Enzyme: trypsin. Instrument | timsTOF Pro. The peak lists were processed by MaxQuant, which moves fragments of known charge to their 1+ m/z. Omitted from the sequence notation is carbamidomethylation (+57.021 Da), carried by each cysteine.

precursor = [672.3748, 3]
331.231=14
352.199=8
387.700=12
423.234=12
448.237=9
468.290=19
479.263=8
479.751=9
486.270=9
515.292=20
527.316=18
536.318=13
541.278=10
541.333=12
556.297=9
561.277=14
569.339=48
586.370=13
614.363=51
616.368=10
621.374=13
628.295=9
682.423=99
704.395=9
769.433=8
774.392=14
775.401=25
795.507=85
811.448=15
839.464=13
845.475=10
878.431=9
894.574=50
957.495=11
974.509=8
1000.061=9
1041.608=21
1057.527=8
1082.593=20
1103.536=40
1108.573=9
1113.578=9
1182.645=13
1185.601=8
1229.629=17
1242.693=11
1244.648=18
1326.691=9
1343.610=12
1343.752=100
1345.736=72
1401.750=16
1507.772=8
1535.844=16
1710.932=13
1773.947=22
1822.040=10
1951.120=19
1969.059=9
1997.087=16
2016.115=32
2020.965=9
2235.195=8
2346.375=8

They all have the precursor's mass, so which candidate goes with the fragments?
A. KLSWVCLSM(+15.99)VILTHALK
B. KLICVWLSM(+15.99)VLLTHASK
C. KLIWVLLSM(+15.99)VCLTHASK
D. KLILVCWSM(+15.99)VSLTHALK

(A)

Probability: 99%
Interpreted peaks:
ion	m/z
y3	331.231
y4	468.290
y5	569.339
y6	682.423
y7	795.507
y8	894.574
y9	1041.608
y12	1401.750
y15	1773.947
b4	515.292
b5	614.363
b6	774.392
b6(2+)	387.700
b8	974.509
b9(2+)	561.277
b9-18	1103.536
a5	586.370
internal-LTH	352.199
internal-LTHA	423.234
internal-LSWV	486.270